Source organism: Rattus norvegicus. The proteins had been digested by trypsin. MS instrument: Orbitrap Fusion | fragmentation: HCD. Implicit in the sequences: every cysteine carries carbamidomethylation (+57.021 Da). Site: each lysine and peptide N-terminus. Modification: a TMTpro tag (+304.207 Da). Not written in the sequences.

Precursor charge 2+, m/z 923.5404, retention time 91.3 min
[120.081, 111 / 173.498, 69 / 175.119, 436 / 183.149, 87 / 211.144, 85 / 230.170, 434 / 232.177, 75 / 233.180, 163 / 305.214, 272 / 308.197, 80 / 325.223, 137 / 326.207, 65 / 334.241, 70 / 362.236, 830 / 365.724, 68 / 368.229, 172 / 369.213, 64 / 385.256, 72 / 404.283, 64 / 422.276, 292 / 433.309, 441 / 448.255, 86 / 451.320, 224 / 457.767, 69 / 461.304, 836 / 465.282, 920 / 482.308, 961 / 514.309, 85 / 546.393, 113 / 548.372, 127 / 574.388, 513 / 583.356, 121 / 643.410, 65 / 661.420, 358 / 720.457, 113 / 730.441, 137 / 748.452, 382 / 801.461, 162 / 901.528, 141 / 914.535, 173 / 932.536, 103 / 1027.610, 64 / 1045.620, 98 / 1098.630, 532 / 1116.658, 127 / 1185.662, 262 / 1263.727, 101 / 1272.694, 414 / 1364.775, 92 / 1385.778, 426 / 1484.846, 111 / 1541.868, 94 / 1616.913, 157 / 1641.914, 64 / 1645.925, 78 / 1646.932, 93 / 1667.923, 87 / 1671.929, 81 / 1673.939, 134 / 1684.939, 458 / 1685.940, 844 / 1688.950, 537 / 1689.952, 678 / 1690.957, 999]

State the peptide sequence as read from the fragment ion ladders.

The precursor at m/z 923.5404 with charge 2+ has a neutral mass of 1845.066 Da.

The y ions, taken from the C-terminus, build up from water plus a proton (19.018):
y1 175.119: +156.101 = R
y3 385.256: +210.137 = a gap (could be L/I + P, in either order)
y4 482.308: +97.052 = P
y5 583.356: +101.048 = T
y7 801.461: +218.105 = a gap (could be A + F, in either order)
y 1098.630: +297.169 = a gap of unknown composition
y 1185.662: +87.032 = S
y 1272.694: +87.032 = S
y 1385.778: +113.084 = L/I
y 1484.846: +99.068 = V
The whole peptide (MH+) lies 361.23 above the last y ion, matching G with the terminal +304.21

b-ion ladder, read starting at the N-terminus, from a single proton (1.007):
b1 362.236: +361.229 = G with the terminal +304.21
b2 461.304: +99.068 = V
b3 574.388: +113.084 = L/I
b4 661.420: +87.032 = S
b5 748.452: +87.032 = S
b7 932.536: +184.084 = a gap (could be P + S, in either order)
b8 1045.620: +113.084 = L/I
b9 1116.658: +71.038 = A
b10 1263.727: +147.069 = F
b11 1364.775: +101.048 = T

That gives GVLSS{184.084}LAFTP{210.137}R; these steps do not settle the rest. Each L may be isoleucine.

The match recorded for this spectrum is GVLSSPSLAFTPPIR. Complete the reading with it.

184.084 = PS (calculated 184.085)
210.137 = PI (calculated 210.137)
Whole peptide: calculated 1845.068 Da, measured 1845.066.

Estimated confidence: 99%
Peak labels: 120.081 [imm(F)] | 175.119 [y1] | 183.149 [internal PI-28] | 211.144 [internal PI] | 305.214 [tag ion] | 308.197 [internal PPI] | 334.241 [a1] | 362.236 [b1] | 368.229 [y3-17] | 369.213 [internal PSLA] | 385.256 [y3] | 433.309 [a2] | 461.304 [b2] | 465.282 [y4-17] | 482.308 [y4] | 546.393 [a3] | 574.388 [b3] | 583.356 [y5] | 643.410 [b4-18] | 661.420 [b4] | 720.457 [a5] | 730.441 [b5-18] | 748.452 [b5] | 801.461 [y7] | 932.536 [b7] | 1027.610 [b8-18] | 1045.620 [b8] | 1098.630 [y10] | 1116.658 [b9] | 1185.662 [y11] | 1263.727 [b10] | 1272.694 [y12] | 1364.775 [b11] | 1385.778 [y13] | 1484.846 [y14]